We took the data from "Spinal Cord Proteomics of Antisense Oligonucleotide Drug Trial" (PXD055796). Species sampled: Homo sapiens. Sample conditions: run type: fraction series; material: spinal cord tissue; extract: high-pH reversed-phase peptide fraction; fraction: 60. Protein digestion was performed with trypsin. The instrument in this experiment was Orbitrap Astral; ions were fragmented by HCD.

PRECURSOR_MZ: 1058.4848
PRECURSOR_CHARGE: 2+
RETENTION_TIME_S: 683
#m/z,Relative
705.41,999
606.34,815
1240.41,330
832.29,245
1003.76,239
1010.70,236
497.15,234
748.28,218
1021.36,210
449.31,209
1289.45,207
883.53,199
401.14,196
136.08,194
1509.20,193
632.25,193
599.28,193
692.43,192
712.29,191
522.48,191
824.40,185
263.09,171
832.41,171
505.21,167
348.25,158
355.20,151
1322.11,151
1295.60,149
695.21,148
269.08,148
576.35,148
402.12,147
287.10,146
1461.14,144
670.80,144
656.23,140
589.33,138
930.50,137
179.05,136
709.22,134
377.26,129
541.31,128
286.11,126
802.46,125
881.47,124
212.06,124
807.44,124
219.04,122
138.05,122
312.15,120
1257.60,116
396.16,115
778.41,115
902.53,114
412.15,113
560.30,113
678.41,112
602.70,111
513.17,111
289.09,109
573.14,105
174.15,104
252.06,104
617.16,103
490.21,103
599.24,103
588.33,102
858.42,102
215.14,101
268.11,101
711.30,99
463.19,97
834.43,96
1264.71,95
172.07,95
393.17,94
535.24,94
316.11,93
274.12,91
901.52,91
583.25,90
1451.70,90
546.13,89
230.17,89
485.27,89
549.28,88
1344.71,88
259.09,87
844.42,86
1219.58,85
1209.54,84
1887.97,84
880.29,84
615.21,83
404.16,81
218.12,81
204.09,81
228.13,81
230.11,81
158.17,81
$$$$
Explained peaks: y1 179.05 | b3 606.34 | b4 705.41 | b5 802.46 | b6 901.52 | y6-NH3 709.22 | b3-H2O 588.33 | a1 348.25 | a2 449.31 | int. NNG 286.11 | int. NGD 287.10 | int. NNGD 401.14 | int. SFNN 463.19 | int. PVSWE 599.28
Peptide call: (tmtpro)-ATEVPVSWESFNNGDC(cam) [medium]